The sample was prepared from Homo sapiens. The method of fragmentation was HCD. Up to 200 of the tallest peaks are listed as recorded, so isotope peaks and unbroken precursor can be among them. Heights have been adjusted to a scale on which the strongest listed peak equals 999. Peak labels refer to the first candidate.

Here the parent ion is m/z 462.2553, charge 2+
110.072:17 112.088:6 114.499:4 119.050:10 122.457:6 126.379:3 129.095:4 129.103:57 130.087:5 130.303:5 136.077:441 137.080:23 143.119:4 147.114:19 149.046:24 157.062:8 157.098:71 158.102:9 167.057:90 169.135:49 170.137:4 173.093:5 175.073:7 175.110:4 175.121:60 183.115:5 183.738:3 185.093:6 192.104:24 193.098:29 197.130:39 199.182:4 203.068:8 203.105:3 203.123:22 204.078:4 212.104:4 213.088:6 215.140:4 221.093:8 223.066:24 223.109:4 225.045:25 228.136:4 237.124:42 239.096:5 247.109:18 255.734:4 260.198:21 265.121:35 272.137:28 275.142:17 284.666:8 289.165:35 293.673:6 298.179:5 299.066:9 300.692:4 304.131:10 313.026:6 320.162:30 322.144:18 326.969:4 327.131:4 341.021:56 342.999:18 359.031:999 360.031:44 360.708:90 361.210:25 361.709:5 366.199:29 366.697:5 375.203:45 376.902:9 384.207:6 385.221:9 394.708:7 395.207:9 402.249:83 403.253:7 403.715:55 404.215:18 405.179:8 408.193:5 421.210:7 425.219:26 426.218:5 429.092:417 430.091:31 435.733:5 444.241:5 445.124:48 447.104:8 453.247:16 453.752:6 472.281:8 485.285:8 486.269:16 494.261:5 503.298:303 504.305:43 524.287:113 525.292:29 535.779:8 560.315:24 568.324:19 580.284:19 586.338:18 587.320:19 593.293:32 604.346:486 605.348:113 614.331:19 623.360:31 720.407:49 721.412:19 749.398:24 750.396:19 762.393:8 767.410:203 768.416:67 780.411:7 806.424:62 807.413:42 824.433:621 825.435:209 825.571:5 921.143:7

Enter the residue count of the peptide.
A total of 8 residues.

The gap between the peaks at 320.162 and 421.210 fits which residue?
The step is 101.048; threonine (T) has residue mass 101.048 and matches it.

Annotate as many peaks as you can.
175.12 (y1) | 289.17 (y2) | 402.25 (y3) | 503.30 (y4) | 604.35 (y5) | 767.41 (y6) | 384.21 (y6++) | 824.43 (y7) | 157.10 (b2) | 320.16 (b3) | 421.21 (b4) | 272.14 (y2-NH3) | 385.22 (y3-NH3) | 485.29 (y4-H2O) | 486.27 (y4-NH3) | 586.34 (y5-H2O) | 587.32 (y5-NH3) | 293.67 (y5-H2O++) | 749.40 (y6-H2O) | 375.20 (y6-H2O++) | 806.42 (y7-H2O) | 807.41 (y7-NH3) | 403.72 (y7-H2O++) | 129.10 (a2) | 453.25 (parent-H2O++) | 175.11 (int. TT-CO) | 185.09 (int. TT-H2O) | 193.10 (int. GY-CO) | 197.13 (int. TL-H2O) | 203.11 (int. TT) | 215.14 (int. TL) | 221.09 (int. GY) | 228.14 (int. LN) | 237.12 (int. YT-CO) | 247.11 (int. YT-H2O) | 265.12 (int. YT) | 304.13 (int. GYT-H2O) | 322.14 (int. GYT) | 112.09 (imm(R-NH3)) | 136.08 (imm(Y)) | 137.08 (imm(Y) iso1) | 158.10 (b2 iso1) | 403.25 (y3 iso1) | 404.22 (y7-H2O++ iso1) | 453.75 (parent-H2O++ iso1) | 504.31 (y4 iso1) | 605.35 (y5 iso1) | 750.40 (y6-H2O iso1) | 768.42 (y6 iso1) | 825.44 (y7 iso1)

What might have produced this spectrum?
* VGYTTLNR (prob. 99%)

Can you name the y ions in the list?
y1, y2, y3, y4, y5, y6 and y7.